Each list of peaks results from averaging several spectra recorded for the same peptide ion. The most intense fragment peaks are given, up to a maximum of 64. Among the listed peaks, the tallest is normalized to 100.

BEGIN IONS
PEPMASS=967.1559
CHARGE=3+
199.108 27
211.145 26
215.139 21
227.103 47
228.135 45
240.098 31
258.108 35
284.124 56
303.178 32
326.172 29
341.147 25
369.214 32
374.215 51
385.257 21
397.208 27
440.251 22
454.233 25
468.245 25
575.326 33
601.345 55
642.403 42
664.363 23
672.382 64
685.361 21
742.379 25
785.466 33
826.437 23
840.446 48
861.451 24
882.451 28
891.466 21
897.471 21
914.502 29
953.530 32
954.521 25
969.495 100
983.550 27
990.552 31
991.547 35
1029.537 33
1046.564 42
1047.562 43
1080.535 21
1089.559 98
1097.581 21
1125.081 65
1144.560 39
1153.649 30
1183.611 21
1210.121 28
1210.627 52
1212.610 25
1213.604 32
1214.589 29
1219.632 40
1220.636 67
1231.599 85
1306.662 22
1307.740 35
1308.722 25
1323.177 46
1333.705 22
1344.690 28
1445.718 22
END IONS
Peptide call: VGLDAGEVVIGSDIETLSDDELANLAQR
Estimated confidence: firm, 99%
Other possibilities: none found
Modified residues: none; Molecular formula: C122H203N33O48; Calculated mass: 2898.4458 Da; Explained intensity: 35%; Backbone bonds with an ion: 15 of 27; Organism: Escherichia coli
What each peak is:
m/z 303.18: y2
m/z 374.22: y3
m/z 601.35: y5
m/z 672.38: y6
m/z 785.47: y7
m/z 914.50: y8
m/z 1029.54: y9
m/z 1144.56: y10
m/z 1231.60: y11
m/z 1344.69: y12
m/z 1445.72: y13
m/z 840.45: b9
m/z 953.53: b10
m/z 1097.58: b12
m/z 1212.61: b13
m/z 897.47: y8-NH3
m/z 1213.60: y11-H2O
m/z 1214.59: y11-NH3
m/z 1306.66: y25-H2O^2
m/z 240.10: internal AGE-H2O
m/z 258.11: internal AGE
m/z 954.52: b10 M+1

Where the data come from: Source organism: Escherichia coli. The method of fragmentation was HCD.